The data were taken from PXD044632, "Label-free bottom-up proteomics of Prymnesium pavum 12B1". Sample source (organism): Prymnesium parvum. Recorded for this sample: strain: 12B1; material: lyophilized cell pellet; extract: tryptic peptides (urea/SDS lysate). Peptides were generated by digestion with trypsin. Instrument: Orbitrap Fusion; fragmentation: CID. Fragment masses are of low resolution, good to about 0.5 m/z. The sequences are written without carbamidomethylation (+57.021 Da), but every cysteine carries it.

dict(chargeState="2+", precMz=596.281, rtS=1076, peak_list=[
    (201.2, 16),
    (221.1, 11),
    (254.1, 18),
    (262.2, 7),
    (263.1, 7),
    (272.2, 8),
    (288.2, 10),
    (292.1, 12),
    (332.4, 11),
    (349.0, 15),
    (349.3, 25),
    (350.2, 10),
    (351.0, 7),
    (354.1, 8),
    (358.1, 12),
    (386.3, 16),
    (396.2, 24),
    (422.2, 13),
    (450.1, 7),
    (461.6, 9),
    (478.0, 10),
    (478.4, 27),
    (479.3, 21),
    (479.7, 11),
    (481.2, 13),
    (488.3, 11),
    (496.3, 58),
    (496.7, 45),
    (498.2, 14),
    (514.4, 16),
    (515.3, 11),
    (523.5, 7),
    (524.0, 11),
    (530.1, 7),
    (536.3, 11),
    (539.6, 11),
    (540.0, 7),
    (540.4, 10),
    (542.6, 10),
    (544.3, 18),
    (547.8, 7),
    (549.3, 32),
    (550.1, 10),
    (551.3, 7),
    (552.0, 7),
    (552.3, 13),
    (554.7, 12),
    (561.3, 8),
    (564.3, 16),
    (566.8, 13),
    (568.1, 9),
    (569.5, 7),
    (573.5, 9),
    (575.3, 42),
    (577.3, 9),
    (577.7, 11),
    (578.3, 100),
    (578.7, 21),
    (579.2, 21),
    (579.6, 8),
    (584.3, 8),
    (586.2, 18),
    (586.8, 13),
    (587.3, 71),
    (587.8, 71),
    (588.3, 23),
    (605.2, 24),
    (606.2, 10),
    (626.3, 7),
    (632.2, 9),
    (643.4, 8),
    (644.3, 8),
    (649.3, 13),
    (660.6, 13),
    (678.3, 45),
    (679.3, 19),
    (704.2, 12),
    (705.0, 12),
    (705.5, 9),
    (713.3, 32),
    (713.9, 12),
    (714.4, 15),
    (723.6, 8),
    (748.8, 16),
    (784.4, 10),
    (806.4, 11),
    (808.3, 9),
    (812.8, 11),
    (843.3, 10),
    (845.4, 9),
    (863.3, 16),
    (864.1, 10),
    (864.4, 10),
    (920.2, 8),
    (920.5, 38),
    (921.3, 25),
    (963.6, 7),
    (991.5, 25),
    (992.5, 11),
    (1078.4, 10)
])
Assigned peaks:
262.2 → y2
349.3 → y3
478.4 → y4
549.3 → y5
678.3 → y6
806.4 → y7
863.3 → y8
920.5 → y9
991.5 → y10
540.0 → y11++
201.2 → b2
272.2 → b3
386.3 → b5
514.4 → b6
643.4 → b7
254.1 → b3-H2O
626.3 → b7-NH3
496.3 → y10++ or b6-H2O
587.3 → precursor-H2O++
679.3 → y6 isotope
992.5 → y10 isotope
Match: LSAGGQEAESSR [almost certain, 99%]
Calculated monoisotopic mass: 1190.5527 Da; Cleavages seen: 10 of 11; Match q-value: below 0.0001; Precursor neutral mass: 1190.547 Da